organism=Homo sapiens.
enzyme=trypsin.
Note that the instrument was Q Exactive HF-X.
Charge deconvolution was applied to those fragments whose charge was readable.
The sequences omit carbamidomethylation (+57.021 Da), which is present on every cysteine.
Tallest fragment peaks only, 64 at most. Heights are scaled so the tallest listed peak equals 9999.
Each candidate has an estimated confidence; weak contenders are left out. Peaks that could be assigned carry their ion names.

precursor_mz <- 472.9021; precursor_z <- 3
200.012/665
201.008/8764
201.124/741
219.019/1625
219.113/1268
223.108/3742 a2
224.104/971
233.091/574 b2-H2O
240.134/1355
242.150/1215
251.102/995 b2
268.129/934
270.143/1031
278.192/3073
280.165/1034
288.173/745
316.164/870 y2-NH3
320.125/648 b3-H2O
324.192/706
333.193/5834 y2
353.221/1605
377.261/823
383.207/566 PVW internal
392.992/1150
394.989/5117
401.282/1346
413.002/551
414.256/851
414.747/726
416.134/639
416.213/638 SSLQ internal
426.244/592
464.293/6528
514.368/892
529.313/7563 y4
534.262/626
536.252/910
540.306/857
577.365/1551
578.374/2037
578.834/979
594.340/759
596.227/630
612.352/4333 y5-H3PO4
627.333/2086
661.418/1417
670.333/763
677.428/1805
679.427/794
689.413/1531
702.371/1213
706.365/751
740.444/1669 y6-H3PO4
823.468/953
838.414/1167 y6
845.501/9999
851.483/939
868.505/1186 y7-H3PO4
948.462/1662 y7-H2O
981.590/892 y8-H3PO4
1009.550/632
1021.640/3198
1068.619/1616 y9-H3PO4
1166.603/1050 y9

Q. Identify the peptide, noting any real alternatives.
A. YSSLQKT[Phospho]PVWK - secure